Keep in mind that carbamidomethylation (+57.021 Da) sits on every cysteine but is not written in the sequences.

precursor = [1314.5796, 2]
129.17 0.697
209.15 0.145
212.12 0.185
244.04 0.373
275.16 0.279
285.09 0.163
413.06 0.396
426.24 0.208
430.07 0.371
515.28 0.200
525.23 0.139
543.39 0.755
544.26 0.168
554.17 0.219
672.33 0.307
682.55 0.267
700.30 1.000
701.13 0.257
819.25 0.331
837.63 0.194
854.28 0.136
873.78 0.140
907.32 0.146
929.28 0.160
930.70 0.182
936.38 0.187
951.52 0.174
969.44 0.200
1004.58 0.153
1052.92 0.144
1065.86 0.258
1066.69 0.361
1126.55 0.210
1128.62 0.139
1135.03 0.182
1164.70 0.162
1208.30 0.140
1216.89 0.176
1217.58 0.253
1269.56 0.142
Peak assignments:
y2	275.16
y6	700.30
y7	837.63
y8	936.38
y10	1164.70
b3	430.07
b4	543.39
b5	672.33
y1-H2O	129.17
b3-NH3	413.06
b4-H2O	525.23
b7-H3PO4	854.28
b8-H3PO4	969.44
b19-H3PO4++	1128.62
a4	515.28
b4 M+1	544.26
y6 M+1	701.13
Candidate: WDKIELS[Phospho]DDS[Phospho]DVEVHPNVDKK [almost certain, 99%]
PTMs: phosphorylation on S7 and phosphorylation on S10 | Elemental formula: C107H168N28O45P2 | Bonds covered: 8 of 20 | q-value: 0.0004 | Source protein: Hsp90 co-chaperone Cdc37 (CDC37, P06101) | Position in protein: 8-28 | Taxon: Saccharomyces cerevisiae | Order not shown by the fragments: W1-K3, L6-D11, V12-E13, P16-D19

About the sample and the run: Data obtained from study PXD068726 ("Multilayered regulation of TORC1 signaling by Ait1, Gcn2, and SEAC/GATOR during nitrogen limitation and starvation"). Organism(s): Saccharomyces cerevisiae. Protease: trypsin. Acquisition instrument: Orbitrap Fusion Lumos. The fragment scans are low resolution (about ±0.5 m/z).